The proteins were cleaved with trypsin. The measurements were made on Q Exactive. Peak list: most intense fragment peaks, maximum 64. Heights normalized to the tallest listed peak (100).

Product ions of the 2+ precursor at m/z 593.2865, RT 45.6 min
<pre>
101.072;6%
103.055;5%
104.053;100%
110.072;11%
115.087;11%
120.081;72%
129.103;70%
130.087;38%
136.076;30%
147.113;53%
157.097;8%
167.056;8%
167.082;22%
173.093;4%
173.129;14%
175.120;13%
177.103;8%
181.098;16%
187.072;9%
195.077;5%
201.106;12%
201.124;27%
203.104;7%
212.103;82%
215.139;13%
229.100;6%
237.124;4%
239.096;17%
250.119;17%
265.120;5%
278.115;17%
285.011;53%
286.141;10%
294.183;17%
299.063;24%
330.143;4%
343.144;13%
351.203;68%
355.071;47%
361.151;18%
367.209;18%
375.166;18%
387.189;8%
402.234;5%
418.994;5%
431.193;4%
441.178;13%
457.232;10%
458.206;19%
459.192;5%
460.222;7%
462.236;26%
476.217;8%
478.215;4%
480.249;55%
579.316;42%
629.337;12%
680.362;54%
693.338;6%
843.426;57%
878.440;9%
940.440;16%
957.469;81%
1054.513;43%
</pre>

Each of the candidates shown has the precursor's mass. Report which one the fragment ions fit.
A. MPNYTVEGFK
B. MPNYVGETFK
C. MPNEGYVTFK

Candidate A: MPNYTVEGFK. Ion types: b and y; matched: 11 for A, 8 for B and 7 for C.

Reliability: 99%
Annotation: y1 147.113, y2 294.183, y3 351.203, y4 480.249, y5 579.316, y6 680.362, y7 843.426, y8 957.469, y9 1054.513, b2 229.100, b3 343.144, y1-H2O 129.103, y1-NH3 130.087, y4-H2O 462.236, y8-NH3 940.440, a2 201.106, int. TV-CO 173.129, int. EG 187.072, int. TV 201.124, int. PN 212.103, int. YT-CO 237.124, int. NY-CO 250.119, int. YT 265.120, int. NY 278.115, int. VEG 286.141, int. PNY 375.166, int. TVEG 387.189, int. PNYT 476.217, imm M 104.053, imm F 120.081, imm Y 136.076